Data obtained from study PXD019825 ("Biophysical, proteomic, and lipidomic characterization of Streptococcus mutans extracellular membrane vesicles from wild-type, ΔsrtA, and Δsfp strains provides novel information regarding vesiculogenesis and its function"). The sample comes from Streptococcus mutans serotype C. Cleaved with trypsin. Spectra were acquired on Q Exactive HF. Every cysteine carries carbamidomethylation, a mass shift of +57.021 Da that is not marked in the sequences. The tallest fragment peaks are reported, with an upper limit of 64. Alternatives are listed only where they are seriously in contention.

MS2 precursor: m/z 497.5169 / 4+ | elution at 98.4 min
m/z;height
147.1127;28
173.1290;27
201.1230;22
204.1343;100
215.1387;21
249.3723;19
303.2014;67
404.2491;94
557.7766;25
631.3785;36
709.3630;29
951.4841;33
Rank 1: SKHQDILEYLENLTVGK
Probability: 0.99
Other contenders: n/a
Modified residues: none
Mass error: -1.9 ppm
Share of listed intensity explained: 96%
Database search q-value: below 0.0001
Protein's organism: Streptococcus mutans
Precursor neutral mass: 1986.038 Da
Order not fixed by the main ion series: S1-I6, L7-E8, L10-E11, N12-L13
What each peak is:
y1 147.1127
y2 204.1343
y3 303.2014
y4 404.2491
y6 631.3785
b6 709.3630
b8 951.4841
b9++ 557.7766
internal-TV-CO 173.1290
internal-TV 201.1230
internal-LT 215.1387